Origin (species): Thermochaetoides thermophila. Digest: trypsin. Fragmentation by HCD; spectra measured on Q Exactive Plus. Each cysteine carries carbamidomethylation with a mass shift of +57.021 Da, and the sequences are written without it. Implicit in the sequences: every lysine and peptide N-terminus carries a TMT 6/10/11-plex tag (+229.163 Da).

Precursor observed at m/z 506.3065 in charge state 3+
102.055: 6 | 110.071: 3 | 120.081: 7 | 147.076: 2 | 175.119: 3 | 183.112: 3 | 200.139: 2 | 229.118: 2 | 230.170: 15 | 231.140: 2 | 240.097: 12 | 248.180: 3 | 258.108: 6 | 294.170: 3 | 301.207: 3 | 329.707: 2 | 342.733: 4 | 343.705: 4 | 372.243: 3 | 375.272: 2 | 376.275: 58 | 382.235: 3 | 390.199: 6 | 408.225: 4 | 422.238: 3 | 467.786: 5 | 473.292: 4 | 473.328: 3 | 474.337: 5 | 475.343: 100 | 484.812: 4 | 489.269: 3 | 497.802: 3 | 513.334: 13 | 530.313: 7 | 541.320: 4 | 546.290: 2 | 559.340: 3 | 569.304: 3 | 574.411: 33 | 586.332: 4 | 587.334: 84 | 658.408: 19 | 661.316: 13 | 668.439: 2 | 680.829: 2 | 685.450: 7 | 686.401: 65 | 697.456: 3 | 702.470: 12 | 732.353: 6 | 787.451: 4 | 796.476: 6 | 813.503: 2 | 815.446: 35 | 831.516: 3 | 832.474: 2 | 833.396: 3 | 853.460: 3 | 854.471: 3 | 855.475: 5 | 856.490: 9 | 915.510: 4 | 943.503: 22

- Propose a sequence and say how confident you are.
  #1 AATGGVEQVVK: secure, 99%

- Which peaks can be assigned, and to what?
  102.055 [immonium E], 229.118 [internal VE], 230.170 [tag ion], 240.097 [internal EQ-H2O], 258.108 [internal EQ], 301.207 [b1], 372.243 [b2], 376.275 [y1], 473.292 [b3], 475.343 [y2], 530.313 [b4], 559.340 [a5], 574.411 [y3], 587.334 [b5], 658.408 [a6], 686.401 [b6], 702.470 [y4], 787.451 [a7], 813.503 [y5-H2O], 815.446 [b7], 831.516 [y5], 915.510 [a8], 943.503 [b8]

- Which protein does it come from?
  Large ribosomal subunit protein uL11m (CTHT_0031410, G0S4L3, Chaetomium thermophilum), residues 6 to 16.

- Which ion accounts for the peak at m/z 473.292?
  The peak at m/z 473.292 is b3: the first 3 residues (AAT), charge 1+.